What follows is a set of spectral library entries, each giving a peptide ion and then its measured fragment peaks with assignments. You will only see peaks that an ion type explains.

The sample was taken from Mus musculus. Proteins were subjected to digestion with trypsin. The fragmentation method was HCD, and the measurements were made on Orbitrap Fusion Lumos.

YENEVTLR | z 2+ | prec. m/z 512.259
136.077	100	immonium Y
158.095	6	y1-NH3
175.120	31	y1
244.094	6	EN internal
265.120	59	a2
288.205	7	y2
293.115	21	b2
389.251	26	y3
488.324	26	y4
617.368	19	y5
714.386	11	y6-NH3
731.411	96	y6
842.446	9	y7-H2O
860.457	37	y7
Match confidence: 0.98

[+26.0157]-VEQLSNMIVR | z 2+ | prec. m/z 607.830
173.128	6	LS-CO internal
175.119	13	y1
183.113	5	LS-H2O internal
201.123	7	LS internal
227.139	65	a2
255.133	67	b2
274.187	8	y2
383.191	41	b3
387.272	6	y3
446.207	5	LSNM internal
471.763	7	y8-H2O(2+)
518.313	8	y4
632.352	17	y5
719.387	82	y6
832.469	72	y7
942.519	8	y8-H2O
943.501	32	y8-NH3
960.528	100	y8
1072.552	5	y9-NH3
1089.575	5	y9
Match confidence: 0.85